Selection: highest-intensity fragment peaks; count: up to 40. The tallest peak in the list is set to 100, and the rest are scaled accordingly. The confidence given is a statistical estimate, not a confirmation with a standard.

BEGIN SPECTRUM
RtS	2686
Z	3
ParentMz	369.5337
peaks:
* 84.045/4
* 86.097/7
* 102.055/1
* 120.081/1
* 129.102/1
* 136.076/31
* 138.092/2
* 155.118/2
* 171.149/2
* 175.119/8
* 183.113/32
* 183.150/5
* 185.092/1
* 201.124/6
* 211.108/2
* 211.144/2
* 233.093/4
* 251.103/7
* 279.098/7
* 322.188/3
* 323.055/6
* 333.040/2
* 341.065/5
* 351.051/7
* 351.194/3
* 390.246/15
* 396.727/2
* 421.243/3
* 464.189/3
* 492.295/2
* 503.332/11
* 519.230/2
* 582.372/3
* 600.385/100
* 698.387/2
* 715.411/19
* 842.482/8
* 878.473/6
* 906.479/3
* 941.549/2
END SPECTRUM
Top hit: EVYDPLSKR
Probability: 99%
Modified residues: none
Precursor mass error: +2.3 ppm
From protein: Actin-binding protein IPP (IPP, Q9Y573)
Measured neutral mass: 1105.579 Da
Explained peaks: {"175.119": "y1", "390.246": "y3", "503.332": "y4", "600.385": "y5", "715.411": "y6", "878.473": "y7", "582.372": "y5-H2O", "698.387": "y6-NH3", "211.108": "b2-H2O", "102.055": "a1", "201.124": "a2", "183.150": "PL-CO internal", "211.144": "PL internal", "251.103": "YD-CO internal", "279.098": "YD internal", "84.045": "Imm-E-H2O", "86.097": "Imm-L/I", "136.076": "Imm-Y"}

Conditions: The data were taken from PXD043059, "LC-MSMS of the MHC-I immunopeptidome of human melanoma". The sample was obtained from Homo sapiens. Recorded for this sample: extract: MHC class I immunoprecipitated peptides. Digestion protocol: none (no protease). MS instrument: orbitrap.